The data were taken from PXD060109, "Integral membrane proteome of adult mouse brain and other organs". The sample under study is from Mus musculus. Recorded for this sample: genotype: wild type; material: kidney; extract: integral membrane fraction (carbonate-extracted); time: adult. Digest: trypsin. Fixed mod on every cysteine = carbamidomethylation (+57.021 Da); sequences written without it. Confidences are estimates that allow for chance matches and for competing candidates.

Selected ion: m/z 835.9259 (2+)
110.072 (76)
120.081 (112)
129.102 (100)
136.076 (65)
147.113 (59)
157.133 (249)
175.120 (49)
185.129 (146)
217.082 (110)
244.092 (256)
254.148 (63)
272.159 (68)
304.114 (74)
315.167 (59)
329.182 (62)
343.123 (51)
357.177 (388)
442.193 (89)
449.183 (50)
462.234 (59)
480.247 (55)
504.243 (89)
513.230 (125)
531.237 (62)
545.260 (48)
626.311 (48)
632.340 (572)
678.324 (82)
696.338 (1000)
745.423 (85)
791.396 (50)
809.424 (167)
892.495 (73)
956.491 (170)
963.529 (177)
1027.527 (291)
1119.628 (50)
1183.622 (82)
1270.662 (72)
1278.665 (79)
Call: AISESGVAFIPGM(ox)FTK, 99%
Modifications: oxidation on M13
Formula: C76H119N17O23S
Calculated mass: 1669.8385 Da
Mass error: -0.8 ppm
Explained intensity: 73%
From protein: Carboxylesterase 1F (Ces1f, Q91WU0)
Taxon: Mus musculus
Measured neutral mass: 1669.837 Da
Interpreted peaks: y1 147.113; y6 696.338; y7 809.424; y8 956.491; y9 1027.527; y11 1183.622; y12 1270.662; b2 185.129; b3 272.159; b6 545.260; y1-H2O 129.102; y6-CH4SO 632.340; y6-H2O 678.324; y7-CH4SO 745.423; y8-CH4SO 892.495; y9-CH4SO 963.529; y11-CH4SO 1119.628; y15-H2O^2+ 791.396; b3-H2O 254.148; b7-H2O 626.311; a2 157.133; internal-SE 217.082; internal-SES 304.114; internal-SGVA 315.167; internal-PGM(ox)F 449.183; imm(F) 120.081